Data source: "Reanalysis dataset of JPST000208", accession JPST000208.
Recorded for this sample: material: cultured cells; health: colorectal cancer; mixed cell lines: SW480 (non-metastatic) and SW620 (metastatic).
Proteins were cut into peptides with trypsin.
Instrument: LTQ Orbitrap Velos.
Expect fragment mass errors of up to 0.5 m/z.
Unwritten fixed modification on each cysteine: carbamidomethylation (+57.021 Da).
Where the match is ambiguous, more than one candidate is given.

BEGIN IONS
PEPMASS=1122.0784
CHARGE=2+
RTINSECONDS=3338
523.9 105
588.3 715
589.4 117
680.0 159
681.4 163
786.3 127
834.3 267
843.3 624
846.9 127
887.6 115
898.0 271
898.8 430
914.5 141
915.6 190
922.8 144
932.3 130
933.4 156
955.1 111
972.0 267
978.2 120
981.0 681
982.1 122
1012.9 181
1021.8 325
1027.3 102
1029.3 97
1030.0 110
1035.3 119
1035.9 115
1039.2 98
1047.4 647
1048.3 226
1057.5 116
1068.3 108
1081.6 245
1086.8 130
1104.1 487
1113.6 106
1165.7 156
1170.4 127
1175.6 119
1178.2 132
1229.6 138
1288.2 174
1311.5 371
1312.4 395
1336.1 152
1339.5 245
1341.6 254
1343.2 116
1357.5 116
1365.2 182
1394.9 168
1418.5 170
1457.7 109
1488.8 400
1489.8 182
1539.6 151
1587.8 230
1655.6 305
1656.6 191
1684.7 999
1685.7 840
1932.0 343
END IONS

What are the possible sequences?
ALVFQPVAELKDQTDFEHR (confidence 0.99)

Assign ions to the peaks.
588.3: y4
589.4: y4 isotope
786.3: y6-H2O
843.3: y14 2+
914.5: y7-H2O
932.3: y7
1030.0: y17 2+
1035.3: b18 2+
1047.4: y8
1048.3: y8 isotope
1086.8: y18 2+
1175.6: y9
1311.5: b12
1488.8: y12
1489.8: y12 isotope
1587.8: y13
1655.6: b15
1656.6: b15 isotope
1684.7: y14
1685.7: y14 isotope
1932.0: b17

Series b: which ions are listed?
b12, b15, b17 and b18.